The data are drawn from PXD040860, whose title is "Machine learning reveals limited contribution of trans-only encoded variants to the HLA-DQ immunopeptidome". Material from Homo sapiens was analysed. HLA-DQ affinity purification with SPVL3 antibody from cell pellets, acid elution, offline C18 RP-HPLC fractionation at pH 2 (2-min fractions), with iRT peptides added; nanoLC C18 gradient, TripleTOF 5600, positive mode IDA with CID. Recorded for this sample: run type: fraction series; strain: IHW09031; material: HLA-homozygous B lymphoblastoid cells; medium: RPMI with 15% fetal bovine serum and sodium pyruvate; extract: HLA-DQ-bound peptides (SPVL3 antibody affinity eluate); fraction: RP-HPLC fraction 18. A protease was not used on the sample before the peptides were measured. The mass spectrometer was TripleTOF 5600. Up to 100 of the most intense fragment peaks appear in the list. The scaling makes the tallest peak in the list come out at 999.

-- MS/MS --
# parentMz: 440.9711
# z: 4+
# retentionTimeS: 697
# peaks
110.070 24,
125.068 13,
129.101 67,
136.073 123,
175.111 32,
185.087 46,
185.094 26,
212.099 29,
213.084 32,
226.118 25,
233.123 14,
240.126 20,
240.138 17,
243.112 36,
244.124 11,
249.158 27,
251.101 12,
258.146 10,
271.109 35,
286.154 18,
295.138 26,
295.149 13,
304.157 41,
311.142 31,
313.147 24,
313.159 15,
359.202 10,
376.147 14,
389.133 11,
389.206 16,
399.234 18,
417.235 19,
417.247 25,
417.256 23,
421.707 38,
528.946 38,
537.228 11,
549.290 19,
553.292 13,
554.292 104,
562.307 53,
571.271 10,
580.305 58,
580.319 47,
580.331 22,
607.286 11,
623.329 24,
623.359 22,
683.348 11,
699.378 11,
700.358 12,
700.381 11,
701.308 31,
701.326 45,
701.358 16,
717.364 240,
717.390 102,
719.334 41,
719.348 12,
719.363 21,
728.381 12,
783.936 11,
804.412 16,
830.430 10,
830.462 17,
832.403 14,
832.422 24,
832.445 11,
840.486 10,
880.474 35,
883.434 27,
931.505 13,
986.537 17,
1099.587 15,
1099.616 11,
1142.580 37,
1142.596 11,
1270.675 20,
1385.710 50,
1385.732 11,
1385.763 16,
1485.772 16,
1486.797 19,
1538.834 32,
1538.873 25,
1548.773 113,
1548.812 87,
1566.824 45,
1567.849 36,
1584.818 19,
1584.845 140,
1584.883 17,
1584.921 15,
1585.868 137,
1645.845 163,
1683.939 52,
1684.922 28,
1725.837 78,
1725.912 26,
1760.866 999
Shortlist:
1. DPYDKPNTIYIERH	0.99
Modifications: none; Mass error: +1.3 ppm; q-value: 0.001; Source protein: Sortilin-related receptor (SORL1, Q92673); Protein positions: 256-269; Observed mass: 1759.855 Da
Explained peaks:
1760.866  p
717.364  y5
1645.845  y13
136.073  immonium Y
1548.773  y12
554.292  y4
1385.710  y11
213.084  b2
295.138  internal PNT-18
185.094  a2
313.147  internal PNT
110.070  immonium H
1270.675  y10
549.290  y13(3+)
399.234  internal IER
830.462  y6
376.147  b3
931.505  y7
295.149  y2-17
700.358  y5-17
699.378  y5-18
1142.596  y9